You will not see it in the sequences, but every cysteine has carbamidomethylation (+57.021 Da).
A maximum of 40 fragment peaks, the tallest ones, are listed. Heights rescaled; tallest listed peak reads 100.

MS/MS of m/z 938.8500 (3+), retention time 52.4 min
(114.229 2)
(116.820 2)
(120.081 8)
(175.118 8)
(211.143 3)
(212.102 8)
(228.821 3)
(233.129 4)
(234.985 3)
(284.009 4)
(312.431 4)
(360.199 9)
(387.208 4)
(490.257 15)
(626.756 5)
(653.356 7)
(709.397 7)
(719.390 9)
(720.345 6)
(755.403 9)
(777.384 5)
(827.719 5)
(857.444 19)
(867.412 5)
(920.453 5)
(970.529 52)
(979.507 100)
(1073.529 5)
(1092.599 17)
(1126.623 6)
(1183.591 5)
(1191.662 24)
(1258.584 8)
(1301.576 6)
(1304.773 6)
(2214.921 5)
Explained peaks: [(175.12, "y1 +R"), (719.39, "y6"), (360.20, "y6++"), (979.51, "y8 +PY"), (490.26, "y8++"), (1092.60, "y9 +I"), (1191.66, "y10 +V"), (857.44, "b7"), (970.53, "b8 +I"), (755.40, "b13++"), (211.14, "IP internal"), (212.10, "PN internal"), (653.36, "PNSQLI internal")]
Best hit: KQEWTAIIPNSQLIVIPYPHNVPR selected as M+1, probability 90%
Modified residues: none; Formula: C131H205N35O34; Matched intensity: 71%; Bonds covered: 8 of 23; From protein: T-cell immunomodulatory protein (ITFG1, Q8TB96); Organism: Homo sapiens; Neutral mass: 2813.528 Da (M+1 peak); Order not shown by the fragments: K1-I7, P9-L13, P17-Y18, P19-P23

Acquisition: The sample was sourced from Homo sapiens. Proteins were digested with trypsin. These are HCD spectra.